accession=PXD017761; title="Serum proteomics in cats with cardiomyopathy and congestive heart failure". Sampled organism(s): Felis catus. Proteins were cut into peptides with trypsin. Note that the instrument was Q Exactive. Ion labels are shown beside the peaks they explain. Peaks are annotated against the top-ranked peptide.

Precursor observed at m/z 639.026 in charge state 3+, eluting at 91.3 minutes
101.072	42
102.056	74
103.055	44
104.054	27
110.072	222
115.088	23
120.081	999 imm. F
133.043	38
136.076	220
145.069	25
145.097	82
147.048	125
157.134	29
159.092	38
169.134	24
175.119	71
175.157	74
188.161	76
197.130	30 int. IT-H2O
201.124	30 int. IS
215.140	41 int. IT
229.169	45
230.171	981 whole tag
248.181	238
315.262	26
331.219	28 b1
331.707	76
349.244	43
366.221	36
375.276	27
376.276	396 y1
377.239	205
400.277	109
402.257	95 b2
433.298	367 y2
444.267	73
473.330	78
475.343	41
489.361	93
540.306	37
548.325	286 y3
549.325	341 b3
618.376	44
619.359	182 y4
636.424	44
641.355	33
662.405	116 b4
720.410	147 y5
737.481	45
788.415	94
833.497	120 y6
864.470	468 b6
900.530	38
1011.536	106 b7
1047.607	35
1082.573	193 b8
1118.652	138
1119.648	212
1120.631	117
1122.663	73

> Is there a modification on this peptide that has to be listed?
Yes. Modification entry: a TMT 6/10/11-plex tag on the N-terminus and a TMT 6/10/11-plex tag on K14.

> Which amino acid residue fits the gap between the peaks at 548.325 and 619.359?
The peaks are 71.034 apart, matching alanine (A) with residue mass 71.037.

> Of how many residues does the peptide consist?
The peptide is 14 residues long.

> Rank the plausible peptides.
(tmt)-TAFISDFAITADGK(tmt)
Confidence in the match: 99%